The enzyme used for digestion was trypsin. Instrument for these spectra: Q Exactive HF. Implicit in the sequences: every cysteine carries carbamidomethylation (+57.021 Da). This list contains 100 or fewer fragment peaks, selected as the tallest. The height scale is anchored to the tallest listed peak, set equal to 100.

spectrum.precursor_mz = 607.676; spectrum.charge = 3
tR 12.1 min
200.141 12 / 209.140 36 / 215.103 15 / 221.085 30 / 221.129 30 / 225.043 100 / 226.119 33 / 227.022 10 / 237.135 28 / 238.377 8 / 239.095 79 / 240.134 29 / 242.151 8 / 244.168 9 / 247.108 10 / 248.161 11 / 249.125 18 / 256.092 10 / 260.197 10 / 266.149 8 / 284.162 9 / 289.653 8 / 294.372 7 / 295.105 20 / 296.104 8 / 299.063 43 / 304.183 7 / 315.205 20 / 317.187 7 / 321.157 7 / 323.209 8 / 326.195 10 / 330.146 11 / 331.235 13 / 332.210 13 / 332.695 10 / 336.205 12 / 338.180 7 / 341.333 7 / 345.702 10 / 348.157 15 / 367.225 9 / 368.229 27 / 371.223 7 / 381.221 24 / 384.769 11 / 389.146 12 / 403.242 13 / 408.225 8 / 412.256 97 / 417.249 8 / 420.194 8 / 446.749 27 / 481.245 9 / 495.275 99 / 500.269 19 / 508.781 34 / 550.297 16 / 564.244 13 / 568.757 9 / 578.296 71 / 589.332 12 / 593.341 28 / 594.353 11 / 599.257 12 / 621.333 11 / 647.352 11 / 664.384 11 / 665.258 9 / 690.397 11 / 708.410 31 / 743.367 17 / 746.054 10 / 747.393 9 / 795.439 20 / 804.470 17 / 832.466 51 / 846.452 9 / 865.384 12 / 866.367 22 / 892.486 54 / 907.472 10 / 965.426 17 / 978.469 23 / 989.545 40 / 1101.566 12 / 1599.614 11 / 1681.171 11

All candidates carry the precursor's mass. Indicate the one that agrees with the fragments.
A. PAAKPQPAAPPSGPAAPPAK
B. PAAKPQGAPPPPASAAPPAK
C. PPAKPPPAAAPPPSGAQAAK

Answer A: PAAKPQPAAPPSGPAAPPAK.

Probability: 99%
Ions assigned:
- y2-H2O+, 200.141
- internal GPA, 226.119
- b3+, 240.134
- y5++, 242.151
- internal APP, 266.149
- y3+, 315.205
- y7++, 326.195
- b7++, 345.702
- b4+, 368.229
- b8++, 381.221
- b9-NH3++, 408.225
- y4+, 412.256
- y10++, 446.749
- y11++, 495.275
- b6+, 593.341
- b7+, 690.397
- y8+, 708.410
- y9+, 795.439
- a9+, 804.470
- b9+, 832.466
- y10+, 892.486
- y11+, 989.545